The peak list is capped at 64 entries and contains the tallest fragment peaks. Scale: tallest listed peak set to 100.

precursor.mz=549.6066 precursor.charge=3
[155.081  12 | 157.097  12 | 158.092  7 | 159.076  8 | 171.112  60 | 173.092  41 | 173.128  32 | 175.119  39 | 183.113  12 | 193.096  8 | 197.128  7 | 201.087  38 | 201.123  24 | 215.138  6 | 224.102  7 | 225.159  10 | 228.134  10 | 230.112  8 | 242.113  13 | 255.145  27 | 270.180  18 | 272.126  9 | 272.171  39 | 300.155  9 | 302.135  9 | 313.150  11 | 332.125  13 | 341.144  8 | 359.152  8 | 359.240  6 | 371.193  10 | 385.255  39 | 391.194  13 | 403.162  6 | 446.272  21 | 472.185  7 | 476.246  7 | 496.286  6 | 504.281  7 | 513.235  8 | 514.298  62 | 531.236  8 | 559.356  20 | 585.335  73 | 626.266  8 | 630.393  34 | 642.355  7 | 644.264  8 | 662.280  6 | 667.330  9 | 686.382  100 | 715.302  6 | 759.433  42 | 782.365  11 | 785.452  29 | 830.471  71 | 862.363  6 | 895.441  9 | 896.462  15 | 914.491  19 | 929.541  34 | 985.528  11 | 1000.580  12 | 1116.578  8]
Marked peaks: 175.119 y1 +R, 272.171 y2 +P, 385.255 y3 +I, 514.298 y4 +E, 585.335 y5 +A, 686.382 y6 +T, 785.452 y7 +V, 914.491 y8 +E, 985.528 y9 +A, 1116.578 y10 +M, 173.092 b2 +AT, 531.236 b6, 662.280 b7 +M, 862.363 b9 +AE, 158.092 y1-NH3, 255.145 y2-NH3, 496.286 y4-H2O, 155.081 b2-H2O, 242.113 b3-H2O, 313.150 b4-H2O, 513.235 b6-H2O, 644.264 b7-H2O, 715.302 b8-H2O, 159.076 internal-SA, 173.128 internal-VT-CO, 183.113 internal-VT-H2O, 201.087 internal-AE, 201.123 internal-VT, 230.112 internal-SAA, 272.126 internal-AAE, 300.155 internal-AEV, 302.135 internal-TAE, 332.125 internal-AEM, 403.162 internal-AAEM
Ranking:
- ATSAAEMAEVTAEIPR	0.99
Elemental formula: C68H115N19O26S
Calculated mass: 1645.7981 Da
Precursor error: -0.1 ppm
Matched intensity: 60%
Cleavages seen: 11 of 15
From protein: Nucleotidyltransferase/CBS/cyclic nucleotide-binding domain protein (SPO1809, Q5LSF9)
Location: 275-290
Species: Ruegeria pomeroyi
Observed mass: 1645.798 Da
Residues the ladder does not order: A1-T2, S3-E6

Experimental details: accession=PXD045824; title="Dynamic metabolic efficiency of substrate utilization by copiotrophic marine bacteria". The study's record names Alteromonas macleodii and Ruegeria pomeroyi DSS-3. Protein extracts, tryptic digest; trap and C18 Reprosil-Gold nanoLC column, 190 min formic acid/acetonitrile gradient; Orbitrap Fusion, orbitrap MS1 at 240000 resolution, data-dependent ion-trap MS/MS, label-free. Sample details: strain: DSS-3; material: cells; medium: acetate. Digestion enzyme: trypsin. Note that the instrument was Orbitrap Fusion.